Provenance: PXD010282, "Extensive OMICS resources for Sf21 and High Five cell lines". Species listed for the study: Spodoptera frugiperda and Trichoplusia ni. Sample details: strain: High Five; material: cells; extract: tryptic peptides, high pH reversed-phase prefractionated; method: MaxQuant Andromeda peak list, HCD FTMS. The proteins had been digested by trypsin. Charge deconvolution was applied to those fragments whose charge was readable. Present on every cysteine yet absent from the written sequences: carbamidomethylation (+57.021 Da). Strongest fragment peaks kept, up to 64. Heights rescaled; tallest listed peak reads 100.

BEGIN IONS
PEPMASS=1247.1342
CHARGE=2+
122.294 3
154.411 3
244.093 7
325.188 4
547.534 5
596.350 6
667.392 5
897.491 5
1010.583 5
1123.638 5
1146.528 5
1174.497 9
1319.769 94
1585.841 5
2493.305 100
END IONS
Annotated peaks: 244.093 (b2), 325.188 (int. PLN), 596.350 (y5), 667.392 (y6), 897.491 (y8), 1010.583 (y9), 1123.638 (y10), 1174.497 (b10), 1319.769 (y12), 1585.841 (y14)
Top candidate: DQLSTFSEEHPVLLTEAPLNPR
Chance of being right: 90%
Not ruled out: none found
Mods: none; Chemical formula: C110H173N29O37; Monoisotopic mass: 2492.2547 Da; Intensity explained: 55%; Backbone bonds with an ion: 8 of 21; Neutral mass: 2492.254 Da; Stretches of unproven order: D1-Q2, L3-E8, E9-H10, P11-V12, T15-E16, P18-R22